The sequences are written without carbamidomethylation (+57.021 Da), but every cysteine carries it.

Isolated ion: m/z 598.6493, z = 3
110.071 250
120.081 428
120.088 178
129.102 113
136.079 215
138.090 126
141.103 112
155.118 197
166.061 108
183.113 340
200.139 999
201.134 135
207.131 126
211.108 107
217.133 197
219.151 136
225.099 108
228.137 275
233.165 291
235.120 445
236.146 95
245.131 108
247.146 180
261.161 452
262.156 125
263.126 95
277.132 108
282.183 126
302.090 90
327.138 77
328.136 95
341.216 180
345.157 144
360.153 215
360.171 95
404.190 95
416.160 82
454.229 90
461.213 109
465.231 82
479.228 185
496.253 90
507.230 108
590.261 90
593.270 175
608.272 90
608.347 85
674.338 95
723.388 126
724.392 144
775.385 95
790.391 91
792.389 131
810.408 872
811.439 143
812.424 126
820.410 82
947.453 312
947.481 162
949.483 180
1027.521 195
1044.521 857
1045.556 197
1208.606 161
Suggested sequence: NLLFVYPHSLNFSSR
Confidence in the match: confident, 99%
Close rivals: none in contention
Calculated mass: 1792.9261 Da
Explained intensity: 59%
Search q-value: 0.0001
Observed mass: 1792.926 Da
Residues the ladder does not order: N1-L2, F4-Y6, L10-N11, F12-S13, S14-R15
Fragment matches: a2 200.139, y7 810.408, y9 1044.521, int LF 261.161, int PH 235.120, imm(F) 120.081, int LF-CO 233.165, b2 228.137, imm(H) 110.071, imm(Y) 136.079, y9-NH3 1027.521, y4-NH3 479.228, int FV 247.146, b3 341.216, y5-NH3 593.270, y8 947.481, int FV-CO 219.151, y7-H2O 792.389, y6 723.388, y2 262.156, int HS 225.099, y2-NH3 245.131, b2-NH3 211.108, y13-NH3^2+ 775.385, y4 496.253, y8-H2O^2+ 465.231

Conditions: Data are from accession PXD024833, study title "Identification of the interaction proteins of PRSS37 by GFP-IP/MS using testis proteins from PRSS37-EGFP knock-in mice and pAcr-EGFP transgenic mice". The sample is from Mus musculus. Conditions of this sample: material: testis; genotype: PRSS37-EGFP knock-in heterozygous; extract: anti-GFP immunoprecipitation. Proteins were proteolysed with trypsin. The spectra were recorded on TripleTOF 5600.